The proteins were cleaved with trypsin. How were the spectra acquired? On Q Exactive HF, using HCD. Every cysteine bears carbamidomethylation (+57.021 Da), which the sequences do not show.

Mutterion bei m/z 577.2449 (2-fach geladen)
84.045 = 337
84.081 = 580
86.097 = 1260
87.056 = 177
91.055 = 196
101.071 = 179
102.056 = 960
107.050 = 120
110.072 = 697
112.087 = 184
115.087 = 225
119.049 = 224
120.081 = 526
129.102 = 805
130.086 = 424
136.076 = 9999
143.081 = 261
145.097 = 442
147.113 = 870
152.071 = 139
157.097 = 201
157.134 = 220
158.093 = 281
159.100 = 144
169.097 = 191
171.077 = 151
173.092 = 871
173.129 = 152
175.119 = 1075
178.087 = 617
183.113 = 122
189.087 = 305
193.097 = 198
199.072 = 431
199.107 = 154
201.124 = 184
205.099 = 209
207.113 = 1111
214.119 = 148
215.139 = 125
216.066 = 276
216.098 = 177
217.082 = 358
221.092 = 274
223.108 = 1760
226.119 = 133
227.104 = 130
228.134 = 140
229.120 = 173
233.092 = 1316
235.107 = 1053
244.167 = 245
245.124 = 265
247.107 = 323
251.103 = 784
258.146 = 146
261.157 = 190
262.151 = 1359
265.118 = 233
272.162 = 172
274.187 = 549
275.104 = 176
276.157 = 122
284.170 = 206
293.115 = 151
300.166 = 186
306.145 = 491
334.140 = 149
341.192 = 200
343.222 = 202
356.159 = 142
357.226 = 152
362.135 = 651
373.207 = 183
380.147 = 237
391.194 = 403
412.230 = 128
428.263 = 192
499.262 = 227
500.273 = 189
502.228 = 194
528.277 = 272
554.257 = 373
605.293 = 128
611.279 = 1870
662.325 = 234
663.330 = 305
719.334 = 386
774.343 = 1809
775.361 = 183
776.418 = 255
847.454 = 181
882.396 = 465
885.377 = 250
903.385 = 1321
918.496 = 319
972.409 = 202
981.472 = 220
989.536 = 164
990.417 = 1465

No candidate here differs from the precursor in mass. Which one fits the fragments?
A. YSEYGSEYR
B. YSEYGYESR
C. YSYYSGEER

Candidate B, YSEYGYESR. Matching b and y ions: 9 for A, 11 for B and 4 for C.

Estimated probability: 0.99
Peaks accounted for:
m/z 84.045: immonium E-H2O
m/z 102.056: immonium E
m/z 112.087: immonium R-NH3
m/z 136.076: immonium Y
m/z 158.093: y1-NH3
m/z 175.119: y1
m/z 189.087: int SE-CO
m/z 193.097: int YG-CO
m/z 199.072: int SE-H2O
m/z 217.082: int SE
m/z 221.092: int YG
m/z 223.108: a2
m/z 233.092: b2-H2O
m/z 245.124: y2-NH3
m/z 251.103: b2
m/z 262.151: y2
m/z 265.118: int EY-CO
m/z 275.104: int EY-H2O
m/z 293.115: int EY
m/z 306.145: y5++
m/z 362.135: b3-H2O
m/z 380.147: b3
m/z 391.194: y3
m/z 554.257: y4
m/z 611.279: y5
m/z 774.343: y6
m/z 885.377: y7-H2O
m/z 903.385: y7
m/z 972.409: y8-H2O
m/z 990.417: y8
Probably co-isolated: YAAALYSAGHK, 2+, precursor 576.30. Ions: y1 147.113, b2 235.107, y2 284.170, y3 341.192, y4 412.230, y5 499.262, y6 662.325